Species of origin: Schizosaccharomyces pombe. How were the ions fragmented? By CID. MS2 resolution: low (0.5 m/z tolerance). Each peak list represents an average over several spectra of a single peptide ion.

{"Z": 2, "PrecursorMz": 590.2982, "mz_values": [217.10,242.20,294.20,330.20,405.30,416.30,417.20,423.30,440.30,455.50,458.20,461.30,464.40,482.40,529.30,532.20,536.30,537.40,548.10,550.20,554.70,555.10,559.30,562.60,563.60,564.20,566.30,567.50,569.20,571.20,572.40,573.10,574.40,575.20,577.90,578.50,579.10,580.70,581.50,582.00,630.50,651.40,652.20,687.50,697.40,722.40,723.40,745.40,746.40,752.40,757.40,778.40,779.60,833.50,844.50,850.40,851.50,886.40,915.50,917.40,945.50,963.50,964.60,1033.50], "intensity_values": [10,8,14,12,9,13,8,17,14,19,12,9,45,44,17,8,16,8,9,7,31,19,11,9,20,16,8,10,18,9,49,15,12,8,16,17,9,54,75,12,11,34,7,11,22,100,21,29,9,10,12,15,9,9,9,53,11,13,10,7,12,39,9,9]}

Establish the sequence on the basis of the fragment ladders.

The precursor ion (m/z 590.2982, charge 2+) has a neutral mass of 1178.582 Da.

Take water plus a proton (19.018) as the start and read the y series from the C-terminus:
y2 294.20: +275.18 = possibly F + K/Q, or K/Q + M(+15.99)
y3 423.30: +129.10 = E
y4 536.30: +113.00 = L/I
y5 651.40: +115.10 = D
y6 722.40: +71.00 = A
y7 850.40: +128.00 = K/Q
y8 963.50: +113.10 = L/I
Subtract the last y ion from the whole peptide (MH+): 216.09 = possibly C + L/I, or D + T, or E + S

b ladder as read from the N-terminus, with a proton (1.007) as the base:
b2 217.10: +216.09 = possibly C + L/I, or D + T, or E + S
b3 330.20: +113.10 = L/I
b4 458.20: +128.00 = K/Q
b5 529.30: +71.10 = A
b7 757.40: +228.10 = possibly D + L/I, or E + V, or M + P, or N + N
b8 886.40: +129.00 = E
b9 1033.50: +147.10 = F
Step from the last b ion to MH+ less water: 128.08 = K/Q

These steps get as far as [216.09]L(K/Q)ADLEF(K/Q), leaving the gaps open. Leu and Ile weigh the same, so both are written L.

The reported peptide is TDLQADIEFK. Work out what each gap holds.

Gap 216.09 -> TD (216.075)
Calculated mass 1178.582 Da; observed 1178.582 Da.

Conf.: confident, 99%
Assigned peaks: y6 722.40 | precursor-H2O++ 581.50 | y7 850.40 | y8++ 482.40 | y8 963.50 | y5 651.40 | y6 isotope 723.40 | y3 423.30 | b5 529.30 | y4 536.30 | b4-H2O 440.30 | y2 294.20 | b8 886.40 | b7 757.40 | b4 458.20 | y8-H2O 945.50 | b3 330.20 | y7 isotope 851.50 | b2 217.10 | y8 isotope 964.60 | b9 1033.50